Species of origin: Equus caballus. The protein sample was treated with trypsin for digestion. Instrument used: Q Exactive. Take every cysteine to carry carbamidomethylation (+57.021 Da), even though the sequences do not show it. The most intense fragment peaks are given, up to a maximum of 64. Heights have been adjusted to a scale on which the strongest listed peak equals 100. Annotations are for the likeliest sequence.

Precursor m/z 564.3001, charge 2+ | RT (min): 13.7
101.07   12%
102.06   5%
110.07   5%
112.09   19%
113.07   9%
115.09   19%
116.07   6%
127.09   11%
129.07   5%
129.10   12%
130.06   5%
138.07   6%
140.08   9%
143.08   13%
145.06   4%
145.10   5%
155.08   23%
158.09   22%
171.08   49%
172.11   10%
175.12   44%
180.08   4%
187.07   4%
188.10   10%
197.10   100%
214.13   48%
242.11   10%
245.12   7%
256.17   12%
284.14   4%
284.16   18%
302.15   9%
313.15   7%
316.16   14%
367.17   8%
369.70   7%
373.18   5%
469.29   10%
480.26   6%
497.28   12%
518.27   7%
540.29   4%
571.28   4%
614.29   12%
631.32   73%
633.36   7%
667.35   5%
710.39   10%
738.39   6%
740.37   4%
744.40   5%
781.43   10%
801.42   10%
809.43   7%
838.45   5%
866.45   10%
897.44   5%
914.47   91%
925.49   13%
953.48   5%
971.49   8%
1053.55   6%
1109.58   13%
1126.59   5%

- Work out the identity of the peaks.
  - 175.12: y1
- 518.27: y6
- 631.32: y7
- 316.16: y7++
- 744.40: y8
- 801.42: y9
- 914.47: y10
- 214.13: b2
- 497.28: b5
- 667.35: b7
- 738.39: b8
- 369.70: b8++
- 809.43: b9
- 866.45: b10
- 953.48: b11
- 158.09: y1-NH3
- 245.12: y2-NH3
- 302.15: y3-NH3
- 373.18: y4-NH3
- 614.29: y7-NH3
- 897.44: y10-NH3
- 1053.55: y11-NH3
- 197.10: b2-NH3
- 367.17: b4-NH3
- 480.26: b5-NH3
- 469.29: a5
- 710.39: a8
- 781.43: a9
- 838.45: a10
- 925.49: a11
- 101.07: internal GA-CO
- 115.09: internal AA-CO
- 129.07: internal GA
- 143.08: internal AA
- 145.06: internal GS
- 171.08: internal P[Oxidation]G
- 242.11: internal P[Oxidation]GA
- 284.16: internal P[Oxidation]GL
- 313.15: internal P[Oxidation]GAA
- 112.09: imm(R-NH3)

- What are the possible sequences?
  GRP[Oxidation]GLP[Oxidation]GAAGSR - fairly confident, 90%

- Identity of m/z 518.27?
  The peak at m/z 518.27 belongs to y6, i.e. the last 6 residues (GAAGSR), charge 1+.

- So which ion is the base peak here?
  The peak at m/z 197.10 comes from b2-NH3, that is, the first 2 residues (GR), charge 1+ after loss of ammonia.